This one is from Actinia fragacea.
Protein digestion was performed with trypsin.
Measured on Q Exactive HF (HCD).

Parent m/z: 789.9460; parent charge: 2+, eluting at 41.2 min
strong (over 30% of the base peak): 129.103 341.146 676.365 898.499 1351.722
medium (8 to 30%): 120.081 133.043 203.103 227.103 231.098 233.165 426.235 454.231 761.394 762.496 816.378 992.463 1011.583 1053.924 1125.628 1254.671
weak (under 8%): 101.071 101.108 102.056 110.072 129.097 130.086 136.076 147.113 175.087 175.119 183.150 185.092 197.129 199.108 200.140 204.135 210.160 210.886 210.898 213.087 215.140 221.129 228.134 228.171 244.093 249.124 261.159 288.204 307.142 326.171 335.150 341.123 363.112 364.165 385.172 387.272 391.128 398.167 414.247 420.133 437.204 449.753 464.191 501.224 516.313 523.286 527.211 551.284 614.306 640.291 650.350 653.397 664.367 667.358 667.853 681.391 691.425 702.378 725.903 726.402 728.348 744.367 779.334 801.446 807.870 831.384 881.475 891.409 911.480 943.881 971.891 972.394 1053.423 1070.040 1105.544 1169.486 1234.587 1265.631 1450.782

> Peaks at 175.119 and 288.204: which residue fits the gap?
The peaks are 113.085 apart, matching leucine or isoleucine (L/I) with residue mass 113.084.

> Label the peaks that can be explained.
175.119,y1
288.204,y2
387.272,y3
516.313,y4
702.378,y6
801.446,y7
898.499,y8
449.753,y8²⁺
1011.583,y9
1125.628,y10
1254.671,y11
1351.722,y12
676.365,y12²⁺
1450.782,y13
725.903,y13²⁺
228.171,b2
681.391,b6
881.475,y8-NH3
667.358,y12-H2O²⁺
667.853,y12-NH3²⁺
210.160,b2-H2O
551.284,b5-NH3
664.367,b6-NH3
523.286,b10-H2O²⁺
101.108,a1
653.397,a6
326.171,int(VPE)
341.146,int(PEN)
454.231,int(PENL)
650.350,int(PENLPV)
102.056,immonium E
726.402,y13²⁺+i

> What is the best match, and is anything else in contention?
KVPENLPVGEEVLR
Certainty: 0.99

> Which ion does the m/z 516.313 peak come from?
The ion y4 gives the peak at m/z 516.313; it corresponds to the last 4 residues (EVLR), charge 1+.

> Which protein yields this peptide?
Protocadherin-like protein (LOC116305383, A0A6P8IZC5, Actinia tenebrosa), residues 3085 to 3098.